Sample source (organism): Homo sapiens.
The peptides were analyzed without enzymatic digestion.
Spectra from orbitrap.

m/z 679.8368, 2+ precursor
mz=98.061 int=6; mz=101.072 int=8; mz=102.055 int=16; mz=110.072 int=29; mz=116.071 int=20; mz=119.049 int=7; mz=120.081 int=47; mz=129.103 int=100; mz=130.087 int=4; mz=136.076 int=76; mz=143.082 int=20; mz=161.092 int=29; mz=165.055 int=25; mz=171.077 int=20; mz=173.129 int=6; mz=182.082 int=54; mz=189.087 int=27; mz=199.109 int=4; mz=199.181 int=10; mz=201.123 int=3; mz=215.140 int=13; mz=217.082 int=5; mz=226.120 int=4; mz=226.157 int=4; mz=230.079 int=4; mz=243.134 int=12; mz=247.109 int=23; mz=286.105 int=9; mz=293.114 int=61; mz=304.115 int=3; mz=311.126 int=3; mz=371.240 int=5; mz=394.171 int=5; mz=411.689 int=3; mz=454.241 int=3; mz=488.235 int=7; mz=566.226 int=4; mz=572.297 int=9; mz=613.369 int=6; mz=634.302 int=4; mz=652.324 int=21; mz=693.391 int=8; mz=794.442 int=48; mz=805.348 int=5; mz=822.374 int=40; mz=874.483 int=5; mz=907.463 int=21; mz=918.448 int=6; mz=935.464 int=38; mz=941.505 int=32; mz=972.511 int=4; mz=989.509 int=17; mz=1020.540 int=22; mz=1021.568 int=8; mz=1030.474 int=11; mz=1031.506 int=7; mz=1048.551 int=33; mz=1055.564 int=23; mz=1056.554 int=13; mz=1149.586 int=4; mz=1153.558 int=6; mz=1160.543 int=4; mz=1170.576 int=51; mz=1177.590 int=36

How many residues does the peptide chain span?
A total of 11 residues.

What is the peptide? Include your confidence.
STDNFTRILEY
Match confidence: very strong

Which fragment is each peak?
136.076 [imm Y], 293.114 [y2-18], 182.082 [y1], 1170.576 [y9], 794.442 [y6], 120.081 [imm F], 822.374 [b7], 935.464 [b8], 1177.590 [b10], 1048.551 [b9], 941.505 [y7], 161.092 [a2], 189.087 [b2], 1055.564 [y8], 907.463 [a8], 171.077 [b2-18], 102.055 [imm E], 215.140 [internal-LE-28], 243.134 [internal-LE], 286.105 [b3-18], 693.391 [y5], 1031.506 [b9-17], 918.448 [b8-17], 1153.558 [y9-17], 217.082 [internal-TD], 805.348 [b7-17], 371.240 [internal-TRI], 1149.586 [a10], 230.079 [internal-DN], 1160.543 [b10-17], 304.115 [b3], 411.689 [b7^2+], 311.126 [y2]

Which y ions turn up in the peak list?
y1, y2, y5, y6, y7, y8 and y9.

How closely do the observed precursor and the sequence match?
Taking 679.8330 as the calculated m/z, the error equals +5.6 ppm.